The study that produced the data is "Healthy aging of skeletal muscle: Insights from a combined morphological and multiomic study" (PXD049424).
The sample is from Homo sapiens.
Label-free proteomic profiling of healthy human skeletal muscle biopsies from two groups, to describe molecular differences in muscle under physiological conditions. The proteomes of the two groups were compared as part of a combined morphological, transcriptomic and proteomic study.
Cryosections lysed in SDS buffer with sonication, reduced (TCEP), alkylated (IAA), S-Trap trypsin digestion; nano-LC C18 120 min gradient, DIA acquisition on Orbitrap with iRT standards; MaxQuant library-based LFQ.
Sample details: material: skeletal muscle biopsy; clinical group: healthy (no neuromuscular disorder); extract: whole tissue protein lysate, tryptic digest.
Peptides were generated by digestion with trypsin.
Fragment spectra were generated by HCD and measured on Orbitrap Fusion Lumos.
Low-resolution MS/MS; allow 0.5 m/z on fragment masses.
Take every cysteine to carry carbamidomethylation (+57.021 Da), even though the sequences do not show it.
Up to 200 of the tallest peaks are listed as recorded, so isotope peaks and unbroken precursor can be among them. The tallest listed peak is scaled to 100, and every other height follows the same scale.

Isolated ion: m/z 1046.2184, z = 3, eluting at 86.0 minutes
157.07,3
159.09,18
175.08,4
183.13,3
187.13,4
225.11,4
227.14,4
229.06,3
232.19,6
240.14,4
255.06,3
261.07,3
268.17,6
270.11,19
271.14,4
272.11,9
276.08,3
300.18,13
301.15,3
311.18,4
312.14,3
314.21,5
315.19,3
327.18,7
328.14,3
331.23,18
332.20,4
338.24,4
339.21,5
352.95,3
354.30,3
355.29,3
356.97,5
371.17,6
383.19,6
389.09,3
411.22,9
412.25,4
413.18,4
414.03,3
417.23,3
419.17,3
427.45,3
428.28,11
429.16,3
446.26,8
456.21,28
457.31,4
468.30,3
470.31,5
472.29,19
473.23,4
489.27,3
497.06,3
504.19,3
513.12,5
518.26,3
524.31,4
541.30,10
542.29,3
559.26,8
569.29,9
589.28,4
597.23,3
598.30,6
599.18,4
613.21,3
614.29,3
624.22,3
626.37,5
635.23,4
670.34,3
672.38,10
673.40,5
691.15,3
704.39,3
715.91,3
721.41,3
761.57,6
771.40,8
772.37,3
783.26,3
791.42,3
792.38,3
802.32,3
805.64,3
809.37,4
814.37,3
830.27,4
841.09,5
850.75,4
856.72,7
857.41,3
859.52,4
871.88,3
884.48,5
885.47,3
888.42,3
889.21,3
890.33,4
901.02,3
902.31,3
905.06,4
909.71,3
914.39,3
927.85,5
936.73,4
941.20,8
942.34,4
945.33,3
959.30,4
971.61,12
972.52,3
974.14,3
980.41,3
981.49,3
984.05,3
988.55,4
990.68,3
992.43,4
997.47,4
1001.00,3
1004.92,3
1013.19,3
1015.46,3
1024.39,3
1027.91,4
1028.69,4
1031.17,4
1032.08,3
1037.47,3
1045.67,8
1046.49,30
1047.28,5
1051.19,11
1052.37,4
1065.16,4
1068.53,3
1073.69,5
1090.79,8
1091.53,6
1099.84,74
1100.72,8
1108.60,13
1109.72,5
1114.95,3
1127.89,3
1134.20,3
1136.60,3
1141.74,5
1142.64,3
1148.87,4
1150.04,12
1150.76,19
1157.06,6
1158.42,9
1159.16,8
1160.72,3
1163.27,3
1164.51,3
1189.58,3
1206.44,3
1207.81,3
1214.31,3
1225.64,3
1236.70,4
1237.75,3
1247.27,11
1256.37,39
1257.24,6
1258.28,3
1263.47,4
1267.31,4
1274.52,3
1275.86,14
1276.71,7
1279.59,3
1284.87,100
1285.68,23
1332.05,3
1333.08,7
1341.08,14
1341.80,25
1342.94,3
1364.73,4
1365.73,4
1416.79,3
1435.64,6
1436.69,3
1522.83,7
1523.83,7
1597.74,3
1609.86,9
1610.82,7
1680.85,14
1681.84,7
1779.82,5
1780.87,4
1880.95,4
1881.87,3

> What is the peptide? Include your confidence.
GVLWIGPDTPGYTVASSAQQHSLVLLDVGR
Estimated confidence: 99%

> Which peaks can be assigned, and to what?
y25(2+) (1284.87), y21(2+) (1099.84), y24(2+) (1256.37), b4 (456.21), b3 (270.11), immonium W (159.09), y3 (331.23), y16 (1680.85), y26(2+) (1341.08), y10 (1108.60), y22(2+) (1150.04), y9 (971.61), y20(2+) (1051.19), y24-18(2+) (1247.27), y4-18 or a4 (428.28), y6 (672.38), y5-18 or a5 (541.30), y15 (1609.86), b5 (569.29), y18(2+) (941.20), y4 (446.26), y7 (771.40), y5 (559.26), y14 (1522.83), y15+i (1610.82), y14+i (1523.83), y16+i (1681.84), y2 (232.19), y8 (884.48), b6 (626.37), y6+i (673.40), y10+i (1109.72), y11 (1236.70), b4+i (457.31), y1 (175.08), y12+i (1365.73), y18 (1880.95), y12 (1364.73), y9+i (972.52), y7+i (772.37), y11+i (1237.75), y18+i (1881.87), y8+i (885.47)

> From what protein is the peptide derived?
Obscurin (OBSCN, Q5VST9), residues 5412 to 5441.

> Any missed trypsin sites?
None.